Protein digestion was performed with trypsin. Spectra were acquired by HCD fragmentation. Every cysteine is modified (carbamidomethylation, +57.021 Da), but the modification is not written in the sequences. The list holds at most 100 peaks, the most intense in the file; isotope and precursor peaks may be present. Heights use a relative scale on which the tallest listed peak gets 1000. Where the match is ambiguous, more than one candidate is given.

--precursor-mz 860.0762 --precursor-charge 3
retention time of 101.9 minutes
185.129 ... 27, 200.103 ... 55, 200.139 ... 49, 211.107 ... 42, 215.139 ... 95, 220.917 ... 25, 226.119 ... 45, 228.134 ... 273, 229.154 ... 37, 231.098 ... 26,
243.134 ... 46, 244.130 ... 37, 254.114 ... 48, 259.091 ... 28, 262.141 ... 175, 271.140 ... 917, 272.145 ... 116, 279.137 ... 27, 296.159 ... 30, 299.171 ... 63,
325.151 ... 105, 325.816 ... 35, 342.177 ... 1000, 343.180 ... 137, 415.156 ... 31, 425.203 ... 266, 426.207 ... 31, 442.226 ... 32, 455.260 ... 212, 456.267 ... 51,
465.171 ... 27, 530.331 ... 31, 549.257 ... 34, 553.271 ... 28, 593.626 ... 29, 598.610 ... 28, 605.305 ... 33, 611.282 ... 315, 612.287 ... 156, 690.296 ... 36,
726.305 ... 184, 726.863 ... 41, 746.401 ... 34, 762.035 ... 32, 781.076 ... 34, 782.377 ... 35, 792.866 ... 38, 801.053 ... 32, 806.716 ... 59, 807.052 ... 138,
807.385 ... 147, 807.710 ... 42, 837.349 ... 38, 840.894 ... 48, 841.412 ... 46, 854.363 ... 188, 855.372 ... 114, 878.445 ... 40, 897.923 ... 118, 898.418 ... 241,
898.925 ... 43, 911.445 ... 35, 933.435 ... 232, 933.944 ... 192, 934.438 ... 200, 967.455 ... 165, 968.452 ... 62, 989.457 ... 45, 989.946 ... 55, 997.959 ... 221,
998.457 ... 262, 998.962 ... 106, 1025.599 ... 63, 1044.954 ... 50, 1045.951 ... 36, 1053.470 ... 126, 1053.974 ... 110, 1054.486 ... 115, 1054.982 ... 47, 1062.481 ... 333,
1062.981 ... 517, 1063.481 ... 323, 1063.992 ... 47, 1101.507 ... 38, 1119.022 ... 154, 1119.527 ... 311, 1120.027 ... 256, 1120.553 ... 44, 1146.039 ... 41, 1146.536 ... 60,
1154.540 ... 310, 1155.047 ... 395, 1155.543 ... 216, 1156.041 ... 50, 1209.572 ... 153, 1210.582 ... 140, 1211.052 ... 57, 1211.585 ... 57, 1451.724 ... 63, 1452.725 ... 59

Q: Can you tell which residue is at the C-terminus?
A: Lysine (K)

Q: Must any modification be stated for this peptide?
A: Yes. Reportable: carbamylation on the N-terminus.

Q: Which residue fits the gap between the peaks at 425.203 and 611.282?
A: Gap of 186.079 observed, consistent with residue mass 186.079 for tryptophan (W).

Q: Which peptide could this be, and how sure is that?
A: [Carbamyl]-VQALEEANNDLENKIQDWYDK
Chance of being right: 99%

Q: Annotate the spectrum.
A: 262.141 -> y2 | 425.203 -> y3 | 611.282 -> y4 | 726.305 -> y5 | 854.363 -> y6 | 967.455 -> y7 | 1209.572 -> y9 | 605.305 -> y9²⁺ | 1451.724 -> y11 | 840.894 -> y13²⁺ | 897.923 -> y14²⁺ | 933.435 -> y15²⁺ | 997.959 -> y16²⁺ | 1062.481 -> y17²⁺ | 1119.022 -> y18²⁺ | 1154.540 -> y19²⁺ | 271.140 -> b2 | 342.177 -> b3 | 455.260 -> b4 | 898.418 -> b8 | 244.130 -> y2-H2O | 837.349 -> y6-NH3 | 989.457 -> y16-NH3²⁺ | 1053.470 -> y17-H2O²⁺ | 1146.039 -> y19-NH3²⁺ | 254.114 -> b2-NH3 | 325.151 -> b3-NH3 | 185.129 -> internal-AL | 200.103 -> internal-QA | 215.139 -> internal-LE-CO | 231.098 -> internal-EE-CO | 243.134 -> internal-LE | 259.091 -> internal-EE | 415.156 -> internal-ANND | 442.226 -> internal-QALE | 272.145 -> b2 iso1 | 343.180 -> b3 iso1 | 426.207 -> y3 iso1 | 456.267 -> b4 iso1 | 612.287 -> y4 iso1 | 855.372 -> y6 iso1 | 933.944 -> y15²⁺ iso1 | 934.438 -> y15²⁺ iso2 | 968.452 -> y7 iso1 | 998.457 -> y16²⁺ iso1 | 998.962 -> y16²⁺ iso2 | 1053.974 -> y17-H2O²⁺ iso1 | 1062.981 -> y17²⁺ iso1 | 1063.481 -> y17²⁺ iso2 | 1063.992 -> y17²⁺ iso3 | 1119.527 -> y18²⁺ iso1 | 1120.027 -> y18²⁺ iso2 | 1146.536 -> y19-NH3²⁺ iso1 | 1155.047 -> y19²⁺ iso1 | 1155.543 -> y19²⁺ iso2 | 1156.041 -> y19²⁺ iso3 | 1210.582 -> y9 iso1 | 1211.585 -> y9 iso2 | 1452.725 -> y11 iso1

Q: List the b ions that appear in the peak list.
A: b2, b3, b4 and b8.

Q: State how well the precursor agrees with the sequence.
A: Computed m/z 860.0734, giving +3.3 ppm error.

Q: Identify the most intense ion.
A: That peak, m/z 342.177, is b3: the first 3 residues (VQA), charge 1+.

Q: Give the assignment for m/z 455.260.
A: At m/z 455.260 the ion is b4, which denotes the first 4 residues (VQAL), charge 1+.